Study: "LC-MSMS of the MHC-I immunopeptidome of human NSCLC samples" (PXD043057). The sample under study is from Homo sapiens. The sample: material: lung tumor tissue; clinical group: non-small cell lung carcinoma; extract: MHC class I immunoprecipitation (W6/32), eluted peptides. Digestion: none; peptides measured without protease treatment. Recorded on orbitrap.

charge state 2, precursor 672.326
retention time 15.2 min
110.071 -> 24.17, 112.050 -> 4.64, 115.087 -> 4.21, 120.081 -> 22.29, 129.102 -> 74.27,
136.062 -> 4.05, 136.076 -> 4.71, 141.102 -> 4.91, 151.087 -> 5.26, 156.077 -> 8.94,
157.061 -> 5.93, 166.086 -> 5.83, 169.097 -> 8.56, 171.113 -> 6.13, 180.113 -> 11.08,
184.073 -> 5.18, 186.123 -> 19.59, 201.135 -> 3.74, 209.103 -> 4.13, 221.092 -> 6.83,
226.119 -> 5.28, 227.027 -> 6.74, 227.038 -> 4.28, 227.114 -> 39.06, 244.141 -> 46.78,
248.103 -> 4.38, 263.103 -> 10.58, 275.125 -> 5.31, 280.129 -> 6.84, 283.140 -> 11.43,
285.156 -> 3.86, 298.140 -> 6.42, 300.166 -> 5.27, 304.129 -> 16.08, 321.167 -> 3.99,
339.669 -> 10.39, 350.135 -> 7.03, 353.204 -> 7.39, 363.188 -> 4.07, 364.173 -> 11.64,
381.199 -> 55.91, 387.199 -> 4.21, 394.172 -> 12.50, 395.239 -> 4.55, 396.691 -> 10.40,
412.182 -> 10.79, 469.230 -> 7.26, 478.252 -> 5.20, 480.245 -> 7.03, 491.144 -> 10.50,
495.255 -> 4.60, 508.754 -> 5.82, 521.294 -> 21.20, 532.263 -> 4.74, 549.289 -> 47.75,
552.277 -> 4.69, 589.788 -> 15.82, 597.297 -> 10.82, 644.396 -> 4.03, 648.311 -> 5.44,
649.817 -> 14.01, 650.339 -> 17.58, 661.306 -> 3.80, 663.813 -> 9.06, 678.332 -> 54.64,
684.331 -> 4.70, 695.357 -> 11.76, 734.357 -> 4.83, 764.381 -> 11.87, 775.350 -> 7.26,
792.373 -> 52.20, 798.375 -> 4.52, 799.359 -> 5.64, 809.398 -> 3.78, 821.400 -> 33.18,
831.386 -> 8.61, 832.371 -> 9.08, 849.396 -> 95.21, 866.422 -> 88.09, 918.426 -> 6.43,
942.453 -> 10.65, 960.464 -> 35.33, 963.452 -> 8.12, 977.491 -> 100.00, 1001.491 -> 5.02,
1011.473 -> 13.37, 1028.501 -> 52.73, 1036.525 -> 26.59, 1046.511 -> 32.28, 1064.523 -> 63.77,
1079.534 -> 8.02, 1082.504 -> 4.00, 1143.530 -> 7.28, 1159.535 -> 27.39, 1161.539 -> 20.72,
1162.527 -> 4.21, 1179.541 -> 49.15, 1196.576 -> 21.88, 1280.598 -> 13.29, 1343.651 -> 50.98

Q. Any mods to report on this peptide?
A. Modifications to report: none.

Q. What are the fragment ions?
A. 110.071 (Imm-H); 120.081 (Imm-F); 141.102 (int. PA-CO); 166.086 (y1); 169.097 (int. PA); 186.123 (int. GK); 227.114 (b2-NH3); 244.141 (b2); 263.103 (y2-NH3); 280.129 (y2); 298.140 (int. PAE); 300.166 (int. NGK); 339.669 (b6++); 350.135 (y3-NH3); 353.204 (a3); 363.188 (b3-H2O); 364.173 (b3-NH3); 381.199 (b3); 387.199 (int. NGKS); 396.691 (b7++); 412.182 (int. PAEN); 478.252 (b4); 480.245 (b9-H2O++); 495.255 (y4); 521.294 (a5); 532.263 (b5-NH3); 549.289 (b5); 552.277 (y5); 589.788 (b11++); 597.297 (int. PAENGK); 648.311 (y6-H2O); 650.339 (a6); 661.306 (b6-NH3); 663.813 (prec-NH3++); 678.332 (b6); 764.381 (a7); 775.350 (b7-NH3); 792.373 (b7); 821.400 (a8); 831.386 (b8-H2O); 832.371 (b8-NH3); 849.396 (b8); 960.464 (b9-NH3); 963.452 (y9); 977.491 (b9); 1036.525 (a10); 1046.511 (b10-H2O); 1064.523 (b10); 1082.504 (y10-H2O); 1161.539 (b11-NH3); 1343.651 (prec)

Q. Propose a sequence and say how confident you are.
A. {"SRHPAENGKSNF": "99%"}

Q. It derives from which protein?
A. Beta-2-microglobulin (B2M, P61769), residues 31 to 42.